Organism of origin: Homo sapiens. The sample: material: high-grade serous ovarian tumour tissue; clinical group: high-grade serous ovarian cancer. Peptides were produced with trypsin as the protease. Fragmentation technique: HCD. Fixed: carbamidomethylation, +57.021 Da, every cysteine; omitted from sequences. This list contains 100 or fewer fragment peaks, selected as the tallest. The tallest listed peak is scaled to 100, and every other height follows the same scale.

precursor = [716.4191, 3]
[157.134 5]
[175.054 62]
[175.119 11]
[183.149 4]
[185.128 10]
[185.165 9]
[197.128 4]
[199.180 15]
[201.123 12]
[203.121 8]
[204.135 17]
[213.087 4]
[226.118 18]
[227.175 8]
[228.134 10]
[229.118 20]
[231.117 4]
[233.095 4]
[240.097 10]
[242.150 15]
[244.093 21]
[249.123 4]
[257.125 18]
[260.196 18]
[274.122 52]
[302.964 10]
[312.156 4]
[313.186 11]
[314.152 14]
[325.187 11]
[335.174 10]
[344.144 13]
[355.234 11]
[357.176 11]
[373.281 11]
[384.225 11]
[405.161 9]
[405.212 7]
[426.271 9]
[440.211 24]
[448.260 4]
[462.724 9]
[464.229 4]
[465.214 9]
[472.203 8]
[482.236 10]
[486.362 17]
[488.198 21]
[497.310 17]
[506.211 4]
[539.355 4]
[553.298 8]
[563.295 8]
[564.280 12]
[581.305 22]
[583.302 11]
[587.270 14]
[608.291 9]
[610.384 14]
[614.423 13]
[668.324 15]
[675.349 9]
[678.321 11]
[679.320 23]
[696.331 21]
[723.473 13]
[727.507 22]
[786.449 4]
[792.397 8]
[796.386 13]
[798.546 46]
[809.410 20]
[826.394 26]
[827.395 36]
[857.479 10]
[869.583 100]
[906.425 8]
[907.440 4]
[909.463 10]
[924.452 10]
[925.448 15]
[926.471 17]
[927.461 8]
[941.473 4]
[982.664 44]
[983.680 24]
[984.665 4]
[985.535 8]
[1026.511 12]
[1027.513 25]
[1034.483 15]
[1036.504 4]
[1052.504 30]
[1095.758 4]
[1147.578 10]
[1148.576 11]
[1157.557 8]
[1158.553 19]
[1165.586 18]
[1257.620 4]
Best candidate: QQPQVDLDQLIAALQILLK
Est. probability: 99%
Other contenders: none close
Monoisotopic mass: 2146.2362 Da; Mass error: -0.3 ppm; Cleavages seen: 15 of 18; Precursor neutral mass: 2146.235 Da; Order not fixed by the main ion series: P3-Q4, L18-K19
Explained peaks:
- 869.583: y8
- 798.546: y7
- 982.664: y9
- 1052.504: b9
- 440.211: internal-PQVD
- 727.507: y6
- 581.305: b5
- 696.331: b6
- 809.410: b7
- 1165.586: b10
- 257.125: b2
- 260.196: y2
- 486.362: y4
- 668.324: internal-PQVDLD
- 1034.483: b9-H2O
- 344.144: internal-DLD
- 614.423: y5
- 564.280: b5-NH3
- 678.321: b6-H2O
- 325.187: internal-PQV
- 313.186: internal-ALQ
- 373.281: y3
- 1148.576: b10-H2O iso1
- 355.234: internal-QLI
- 384.225: internal-AALQ
- 357.176: internal-LDQ
- 924.452: b8
- 1147.578: b10-H2O
- 482.236: b4
- 240.097: b2-NH3
- 465.214: b4-NH3
- 426.271: internal-QLIA
- 553.298: internal-PQVDL
- 563.295: b5-H2O
- 906.425: b8-H2O
- 472.203: internal-DLDQ
- 792.397: b7-NH3
- 1095.758: y10
- 464.229: b4-H2O